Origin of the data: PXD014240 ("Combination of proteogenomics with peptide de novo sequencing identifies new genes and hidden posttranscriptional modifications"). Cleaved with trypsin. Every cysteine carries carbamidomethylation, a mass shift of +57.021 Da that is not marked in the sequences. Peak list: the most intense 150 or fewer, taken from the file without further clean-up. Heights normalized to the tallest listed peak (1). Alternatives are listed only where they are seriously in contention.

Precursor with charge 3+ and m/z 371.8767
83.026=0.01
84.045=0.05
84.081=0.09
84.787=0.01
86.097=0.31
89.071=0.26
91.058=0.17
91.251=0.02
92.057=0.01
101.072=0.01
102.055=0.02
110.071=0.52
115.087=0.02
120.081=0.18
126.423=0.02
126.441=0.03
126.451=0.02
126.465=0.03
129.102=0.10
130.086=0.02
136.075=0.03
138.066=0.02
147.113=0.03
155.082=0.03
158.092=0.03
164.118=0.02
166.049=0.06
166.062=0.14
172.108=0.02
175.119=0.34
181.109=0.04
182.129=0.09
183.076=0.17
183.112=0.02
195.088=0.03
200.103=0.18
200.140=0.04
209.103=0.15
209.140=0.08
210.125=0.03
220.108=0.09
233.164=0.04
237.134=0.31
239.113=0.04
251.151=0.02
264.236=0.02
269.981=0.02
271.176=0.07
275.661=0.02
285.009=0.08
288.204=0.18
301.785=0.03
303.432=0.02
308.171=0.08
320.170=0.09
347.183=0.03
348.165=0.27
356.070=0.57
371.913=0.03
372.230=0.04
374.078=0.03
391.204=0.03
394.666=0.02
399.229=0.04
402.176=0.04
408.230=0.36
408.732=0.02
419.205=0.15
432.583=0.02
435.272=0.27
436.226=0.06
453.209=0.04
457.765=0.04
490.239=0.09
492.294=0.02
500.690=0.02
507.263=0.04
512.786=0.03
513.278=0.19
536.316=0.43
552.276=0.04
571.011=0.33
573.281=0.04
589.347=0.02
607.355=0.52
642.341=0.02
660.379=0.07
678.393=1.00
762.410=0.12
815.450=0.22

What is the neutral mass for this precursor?
Evaluating 3 × (m/z − 1.00728) gives 1112.608 Da.

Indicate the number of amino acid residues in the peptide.
Length: 10 residues.

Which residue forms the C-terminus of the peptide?
Residue: arginine (R).

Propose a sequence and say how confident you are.
AQVHAATFIR, 99%

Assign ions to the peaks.
84.045 imm. Q-NH3, 86.097 imm. L/I, 101.072 imm. Q, 110.071 imm. H, 120.081 imm. F, 158.092 y1-NH3, 172.108 a2, 175.119 y1, 181.109 internal HA-CO, 183.076 b2-NH3, 200.103 b2, 209.103 internal HA, 209.140 internal VH-CO, 237.134 internal VH, 271.176 a3, 288.204 y2, 308.171 internal VHA, 408.230 y7++, 408.732 y7++ isotope, 419.205 b4-NH3, 435.272 y3, 436.226 b4, 457.765 y8++, 490.239 b5-NH3, 507.263 b5, 512.786 y9-H2O++, 513.278 y9-NH3++, 536.316 y4, 589.347 y5-H2O, 607.355 y5, 660.379 y6-H2O, 678.393 y6, 815.450 y7

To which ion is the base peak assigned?
The peak at m/z 678.393 belongs to y6, i.e. the last 6 residues (AATFIR), charge 1+.

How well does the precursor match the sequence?
Calc. m/z 371.8770, error -0.7 ppm.

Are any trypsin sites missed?
No missed cleavages.

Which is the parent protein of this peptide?
ASTRA-associated protein 1 (SMACR_03744, A0A8S8ZIL0), residues 19 to 28.